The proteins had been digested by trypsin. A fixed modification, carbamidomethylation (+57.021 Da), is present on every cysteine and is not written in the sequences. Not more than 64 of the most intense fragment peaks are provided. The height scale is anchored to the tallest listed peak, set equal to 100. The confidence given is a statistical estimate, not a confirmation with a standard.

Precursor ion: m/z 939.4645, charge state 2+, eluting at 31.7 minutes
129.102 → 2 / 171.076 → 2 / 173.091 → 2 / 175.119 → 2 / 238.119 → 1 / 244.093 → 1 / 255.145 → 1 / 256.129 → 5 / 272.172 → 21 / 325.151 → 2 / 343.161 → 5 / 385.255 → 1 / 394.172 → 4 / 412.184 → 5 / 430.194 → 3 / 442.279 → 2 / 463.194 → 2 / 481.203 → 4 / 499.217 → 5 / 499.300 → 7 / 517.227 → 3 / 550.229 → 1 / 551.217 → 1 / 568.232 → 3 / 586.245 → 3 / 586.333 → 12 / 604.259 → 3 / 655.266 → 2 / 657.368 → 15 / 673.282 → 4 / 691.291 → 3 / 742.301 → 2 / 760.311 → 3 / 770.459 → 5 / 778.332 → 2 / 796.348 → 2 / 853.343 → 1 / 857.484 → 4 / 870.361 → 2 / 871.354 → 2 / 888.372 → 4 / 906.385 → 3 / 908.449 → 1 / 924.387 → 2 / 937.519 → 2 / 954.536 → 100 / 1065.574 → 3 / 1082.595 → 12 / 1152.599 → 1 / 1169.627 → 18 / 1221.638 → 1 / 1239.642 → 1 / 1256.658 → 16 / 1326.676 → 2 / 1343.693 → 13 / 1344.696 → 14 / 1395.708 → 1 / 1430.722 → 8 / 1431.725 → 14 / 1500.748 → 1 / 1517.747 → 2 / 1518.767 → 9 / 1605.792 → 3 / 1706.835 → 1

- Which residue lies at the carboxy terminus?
  R, arginine.

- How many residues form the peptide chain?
  A total of 20 residues.

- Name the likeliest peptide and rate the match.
  ATTSSSSSSQPSLASGGIPR, probability 0.99

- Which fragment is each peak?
  y1+ at 175.119, y2+ at 272.172, y3+ at 385.255, y4+ at 442.279, y5+ at 499.300, y6+ at 586.333, y7+ at 657.368, y8+ at 770.459, y9+ at 857.484, y10+ at 954.536, y11+ at 1082.595, y12+ at 1169.627, y13+ at 1256.658, y14+ at 1343.693, y15+ at 1430.722, y16+ at 1517.747, b2+ at 173.091, b10+ at 924.387, y2-NH3+ at 255.145, y10-NH3+ at 937.519, y11-NH3+ at 1065.574, y12-NH3+ at 1152.599, y13-NH3+ at 1239.642, y14-NH3+ at 1326.676, b3-H2O+ at 256.129, b4-H2O+ at 343.161, b5-H2O+ at 430.194, b6-H2O+ at 517.227, b7-H2O+ at 604.259, b8-H2O+ at 691.291, b10-H2O+ at 906.385, y14+ iso1 at 1344.696, y15+ iso1 at 1431.725

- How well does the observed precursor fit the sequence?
  Calculation gives m/z 939.4636, hence an error of +1.0 ppm.

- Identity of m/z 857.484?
  m/z 857.484 is identified as y9+, representing the last 9 residues (SLASGGIPR), charge 1+.